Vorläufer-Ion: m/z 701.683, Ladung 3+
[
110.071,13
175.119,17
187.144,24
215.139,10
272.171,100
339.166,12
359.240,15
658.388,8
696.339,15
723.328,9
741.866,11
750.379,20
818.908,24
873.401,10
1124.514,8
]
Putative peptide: (-17.03)-QNLQHQDRDAQQIADIAR (0.90)
Modifications: cyclisation to pyroglutamate on the N-terminus; Share of listed intensity explained: 43%; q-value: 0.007; Measured neutral mass: 2102.027 Da; Stretches of unproven order: Q1-L3, Q6-Q12, I13-D15, I16-A17
Annotated peaks:
[
110.071,13 immonium H
175.119,17 y1
187.144,24 unknown
215.139,10 unknown
272.171,100 unknown
339.166,12 b3
359.240,15 y3
658.388,8 y6
696.339,15 unknown
723.328,9 b12^2
741.866,11 y13-NH3^2
750.379,20 y13^2
818.908,24 y14^2
873.401,10 unknown
1124.514,8 unknown
]

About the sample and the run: Sample conditions: material: biological traces on historical clothing; extract: SDS-PAGE single band, trypsin digest. The digestion used trypsin. The experiment used Orbitrap Astral as its mass spectrometer.